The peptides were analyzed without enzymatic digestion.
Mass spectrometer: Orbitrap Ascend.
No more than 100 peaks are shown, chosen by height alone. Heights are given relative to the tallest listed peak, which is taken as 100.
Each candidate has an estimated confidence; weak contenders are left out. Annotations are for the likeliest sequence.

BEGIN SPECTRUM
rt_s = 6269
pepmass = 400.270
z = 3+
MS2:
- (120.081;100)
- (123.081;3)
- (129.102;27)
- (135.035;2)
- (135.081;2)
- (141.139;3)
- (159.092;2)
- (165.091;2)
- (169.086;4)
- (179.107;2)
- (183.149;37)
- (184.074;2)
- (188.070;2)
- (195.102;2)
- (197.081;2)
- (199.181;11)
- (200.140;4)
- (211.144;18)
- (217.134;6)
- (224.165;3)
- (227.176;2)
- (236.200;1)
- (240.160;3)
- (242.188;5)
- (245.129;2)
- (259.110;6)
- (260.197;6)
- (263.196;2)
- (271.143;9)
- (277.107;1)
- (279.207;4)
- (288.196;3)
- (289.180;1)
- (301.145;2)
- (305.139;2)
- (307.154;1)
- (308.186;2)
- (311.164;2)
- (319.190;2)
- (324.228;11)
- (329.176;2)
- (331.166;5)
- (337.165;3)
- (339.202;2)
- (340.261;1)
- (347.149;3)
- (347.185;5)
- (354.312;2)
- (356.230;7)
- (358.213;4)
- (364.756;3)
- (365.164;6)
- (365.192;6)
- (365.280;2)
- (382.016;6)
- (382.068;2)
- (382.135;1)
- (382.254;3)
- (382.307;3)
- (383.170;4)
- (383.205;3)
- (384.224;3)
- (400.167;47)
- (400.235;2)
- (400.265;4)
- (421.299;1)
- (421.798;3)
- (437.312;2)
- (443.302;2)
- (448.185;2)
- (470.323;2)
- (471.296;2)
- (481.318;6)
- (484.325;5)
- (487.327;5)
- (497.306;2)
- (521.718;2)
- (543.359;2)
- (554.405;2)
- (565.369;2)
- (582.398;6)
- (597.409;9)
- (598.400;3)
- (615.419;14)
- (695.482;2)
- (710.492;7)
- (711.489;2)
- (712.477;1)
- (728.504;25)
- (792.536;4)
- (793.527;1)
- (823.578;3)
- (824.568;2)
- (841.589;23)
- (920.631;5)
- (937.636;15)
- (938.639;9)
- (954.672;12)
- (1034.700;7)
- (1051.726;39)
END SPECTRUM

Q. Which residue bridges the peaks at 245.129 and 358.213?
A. The gap amounts to 113.084; the matching residue is leucine or isoleucine (L/I) at residue mass 113.084.

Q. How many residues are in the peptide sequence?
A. 10 amino acid residues.

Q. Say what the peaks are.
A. 260.197 -> y2 +KI, 487.327 -> y4 +NL, 615.419 -> y5 +K, 728.504 -> y6 +I, 364.756 -> y6^2, 841.589 -> y7 +I, 421.299 -> y7^2, 954.672 -> y8 +L, 1051.726 -> y9 +P, 245.129 -> b2 +FP, 358.213 -> b3 +L, 471.296 -> b4 +I, 712.477 -> b6 +IK, 242.188 -> y2-H2O, 824.568 -> y7-NH3, 1034.700 -> y9-NH3, 217.134 -> a2, 443.302 -> a4, 183.149 -> int. PL-CO, 199.181 -> int. LI-CO, 211.144 -> int. PL, 227.176 -> int. LI, 324.228 -> int. PLI, 340.261 -> int. LII, 356.230 -> int. IKN, 437.312 -> int. PLII, 484.325 -> int. KNLK, 120.081 -> Imm-F

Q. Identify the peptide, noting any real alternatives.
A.
#1 FPLIIKNLKI (confidence 0.99)